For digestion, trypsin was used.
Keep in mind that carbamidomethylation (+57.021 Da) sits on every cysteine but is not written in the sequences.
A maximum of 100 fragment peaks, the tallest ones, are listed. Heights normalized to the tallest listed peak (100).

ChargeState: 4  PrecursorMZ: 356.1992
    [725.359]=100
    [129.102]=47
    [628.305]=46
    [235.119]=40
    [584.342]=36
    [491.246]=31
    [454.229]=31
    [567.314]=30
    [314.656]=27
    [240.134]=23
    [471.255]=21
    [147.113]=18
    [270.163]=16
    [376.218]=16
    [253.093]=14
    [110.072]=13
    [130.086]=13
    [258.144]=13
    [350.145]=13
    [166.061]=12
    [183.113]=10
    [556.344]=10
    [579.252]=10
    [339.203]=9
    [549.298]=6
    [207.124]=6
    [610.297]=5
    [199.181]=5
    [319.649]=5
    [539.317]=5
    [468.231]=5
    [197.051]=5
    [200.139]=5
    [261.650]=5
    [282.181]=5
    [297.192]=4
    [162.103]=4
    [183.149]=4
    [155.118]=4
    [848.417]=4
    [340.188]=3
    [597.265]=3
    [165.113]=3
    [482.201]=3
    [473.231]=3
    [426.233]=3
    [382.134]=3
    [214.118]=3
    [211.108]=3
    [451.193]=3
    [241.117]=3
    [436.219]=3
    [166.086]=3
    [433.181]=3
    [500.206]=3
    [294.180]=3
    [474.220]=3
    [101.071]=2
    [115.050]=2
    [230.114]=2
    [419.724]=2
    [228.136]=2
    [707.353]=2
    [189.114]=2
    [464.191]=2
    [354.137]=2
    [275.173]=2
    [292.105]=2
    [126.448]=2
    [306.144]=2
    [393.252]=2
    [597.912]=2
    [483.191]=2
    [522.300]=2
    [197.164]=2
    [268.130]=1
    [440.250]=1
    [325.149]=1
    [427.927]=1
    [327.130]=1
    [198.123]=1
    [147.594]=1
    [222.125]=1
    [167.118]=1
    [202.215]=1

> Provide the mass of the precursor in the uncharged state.
1420.768 Da, the result of (m/z minus 1.00728) times 4.

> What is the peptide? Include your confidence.
KEVNILPHDTQK (confidence 0.99)

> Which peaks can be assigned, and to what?
147.11 y1 | 275.17 y2 | 376.22 y3 | 491.25 y4 | 628.31 y5 | 314.66 y5++ | 725.36 y6 | 419.72 y7++ | 258.14 b2 | 471.26 b4 | 584.34 b5 | 129.10 y1-H2O | 130.09 y1-NH3 | 473.23 y4-H2O | 474.22 y4-NH3 | 610.30 y5-H2O | 306.14 y5-NH3++ | 707.35 y6-H2O | 240.13 b2-H2O | 241.12 b2-NH3 | 339.20 b3-H2O | 340.19 b3-NH3 | 454.23 b4-NH3 | 567.31 b5-NH3 | 556.34 a5 | 200.14 int(NI-CO) | 207.12 int(PH-CO) | 214.12 int(VN) | 228.14 int(NI) | 230.11 int(TQ) | 235.12 int(PH) | 253.09 int(HD) | 350.15 int(PHD) | 451.19 int(PHDT) | 482.20 int(HDTQ) | 579.25 int(PHDTQ) | 101.07 Q immonium | 110.07 H immonium

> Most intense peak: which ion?
m/z 725.359 is identified as y6, representing the last 6 residues (PHDTQK), charge 1+.

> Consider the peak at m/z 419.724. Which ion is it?
m/z 419.724: y7++, the last 7 residues (LPHDTQK), charge 2+.

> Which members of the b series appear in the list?
b2, b4 and b5.

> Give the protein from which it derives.
Conidiation-specific protein 6 (SMACR_05208, A0A8S8ZSI3), residues 10 to 21.